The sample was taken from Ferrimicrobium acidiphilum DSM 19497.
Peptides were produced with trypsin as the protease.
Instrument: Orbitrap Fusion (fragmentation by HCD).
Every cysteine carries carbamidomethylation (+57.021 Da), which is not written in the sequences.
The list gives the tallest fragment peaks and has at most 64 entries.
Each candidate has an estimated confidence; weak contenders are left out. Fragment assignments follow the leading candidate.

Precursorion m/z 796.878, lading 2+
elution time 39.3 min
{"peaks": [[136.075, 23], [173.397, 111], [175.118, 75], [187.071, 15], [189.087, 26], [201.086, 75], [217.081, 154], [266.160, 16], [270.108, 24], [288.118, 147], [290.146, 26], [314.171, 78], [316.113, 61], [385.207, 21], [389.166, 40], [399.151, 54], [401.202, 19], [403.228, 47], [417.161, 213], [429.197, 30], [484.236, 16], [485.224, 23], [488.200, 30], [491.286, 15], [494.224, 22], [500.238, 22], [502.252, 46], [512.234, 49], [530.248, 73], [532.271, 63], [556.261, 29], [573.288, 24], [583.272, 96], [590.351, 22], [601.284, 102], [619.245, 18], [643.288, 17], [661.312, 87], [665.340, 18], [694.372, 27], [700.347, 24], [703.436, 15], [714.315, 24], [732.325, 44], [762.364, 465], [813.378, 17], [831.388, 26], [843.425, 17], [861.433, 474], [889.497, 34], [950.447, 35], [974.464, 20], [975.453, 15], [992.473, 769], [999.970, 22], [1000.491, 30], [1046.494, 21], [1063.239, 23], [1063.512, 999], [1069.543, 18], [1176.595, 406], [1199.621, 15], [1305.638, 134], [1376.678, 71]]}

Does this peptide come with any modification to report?
No modifications to list.

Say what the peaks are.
{"175.118": "y1", "290.146": "y2", "403.228": "y3", "532.271": "y4", "661.312": "y5", "762.364": "y6", "861.433": "y7", "992.473": "y8", "1063.512": "y9", "1176.595": "y10", "1305.638": "y11", "1376.678": "y12", "217.081": "b2", "288.118": "b3", "417.161": "b4", "530.248": "b5", "601.284": "b6", "732.325": "b7", "831.388": "b8", "843.425": "y7-H2O", "974.464": "y8-H2O", "975.453": "y8-NH3", "1046.494": "y9-NH3", "270.108": "b3-H2O", "399.151": "b4-H2O", "512.234": "b5-H2O", "583.272": "b6-H2O", "714.315": "b7-H2O", "813.378": "b8-H2O", "189.087": "a2", "389.166": "a4", "502.252": "a5", "573.288": "a6", "187.071": "internal DA", "201.086": "internal AE", "314.171": "internal AEL", "316.113": "internal DAE", "385.207": "internal AELA", "429.197": "internal DAEL"}

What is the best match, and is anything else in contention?
TDAELAMVTEELDR [0.99]

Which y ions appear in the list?
y1, y2, y3, y4, y5, y6, y7, y8, y9, y10, y11 and y12.

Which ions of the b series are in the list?
b2, b3, b4, b5, b6, b7 and b8.

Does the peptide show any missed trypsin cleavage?
No missed cleavages.